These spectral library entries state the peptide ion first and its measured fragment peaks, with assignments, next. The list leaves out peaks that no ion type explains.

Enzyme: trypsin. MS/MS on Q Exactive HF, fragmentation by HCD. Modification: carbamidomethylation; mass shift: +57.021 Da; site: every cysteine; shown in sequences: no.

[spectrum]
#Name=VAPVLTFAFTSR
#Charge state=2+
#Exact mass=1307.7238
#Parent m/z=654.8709
# m/z,I(rel),annotation
143.118,10,a2
169.134,58,internal PV-CO
171.114,11,b2
197.129,56,internal PV
245.129,5,y2-NH3
268.167,11,b3
310.213,18,internal PVL
411.263,7,internal PVLT
510.266,9,y4
569.815,21,y10²⁺
581.304,20,y5
728.370,33,y6
829.423,71,y7
925.473,6,y8-NH3
942.504,100,y8
1041.566,18,y9
1138.625,22,y10
Match probability: 99%

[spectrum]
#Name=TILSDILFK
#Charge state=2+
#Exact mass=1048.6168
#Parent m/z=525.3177
# m/z,I(rel),annotation
120.081,8,imm F
129.103,4,y1-H2O
187.144,100,a2
215.139,14,b2
294.183,11,y2
316.152,10,internal LSD
407.270,10,y3
722.414,9,y6
835.492,48,y7
Match probability: 99%

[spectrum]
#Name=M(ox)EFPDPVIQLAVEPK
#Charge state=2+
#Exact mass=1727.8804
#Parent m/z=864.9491
# m/z,I(rel),annotation
169.134,3,internal PV-CO
197.129,3,internal PV
213.087,13,b2-CH4SO
226.156,2,y2-H2O
244.167,23,y2
249.091,14,a2
259.075,16,b2-H2O
277.086,64,b2
310.213,2,internal PVI
355.198,8,y3-H2O
360.157,33,b3-CH4SO
373.210,5,y3
396.162,4,a3
406.146,7,b3-H2O
409.210,7,internal PDPV
424.155,98,b3
438.272,3,internal PVIQ
472.278,5,y4
522.294,5,internal PDPVI
543.315,9,y5
547.336,10,y10²⁺
551.356,3,internal PVIQL
636.236,4,b5
650.351,5,internal PDPVIQ
653.376,7,y12²⁺
656.400,7,y6
726.911,15,y13²⁺
784.462,11,y7
897.543,14,y8
996.612,2,y9
1093.665,51,y10
1208.690,8,y11
1305.745,100,y12
1452.825,11,y13
Match probability: 99%

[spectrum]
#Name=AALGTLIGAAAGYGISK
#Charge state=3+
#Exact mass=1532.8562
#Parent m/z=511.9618
# m/z,I(rel),annotation
159.078,4,internal GT
171.113,8,internal LG
193.098,5,internal GY-CO
200.103,17,internal GAA
216.136,5,y2-H2O
221.093,5,internal GY
234.146,36,y2
242.150,8,internal ALG
254.151,26,internal LGT-H2O
256.166,7,b3
272.161,11,internal LGT
278.115,10,internal GYG
312.672,4,y6²⁺
313.187,6,b4
347.233,4,y3
385.245,10,internal LGTL
396.227,16,b5-H2O
404.252,27,y4
414.236,14,b5
499.326,11,a6
509.307,26,b6-H2O
527.321,18,b6
567.320,22,y5
624.337,100,y6
677.365,4,y7-H2O
679.418,15,b8-H2O
695.375,68,y7
697.421,16,b8
750.456,11,b9-H2O
766.412,51,y8
837.449,7,y9
894.470,66,y10
1007.563,8,y11
Match probability: 99%

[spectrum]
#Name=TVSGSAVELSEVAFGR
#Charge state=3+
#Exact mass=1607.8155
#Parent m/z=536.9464
# m/z,I(rel),annotation
173.129,100,a2
175.119,27,y1
183.113,18,b2-H2O
201.124,75,b2
232.140,15,y2
379.210,40,y3
450.249,75,y4
485.237,21,b6-H2O
549.316,60,y5
678.357,35,y6
713.358,19,b8-H2O
765.389,71,y7
878.476,32,y8
1007.516,31,y9
Match probability: 99%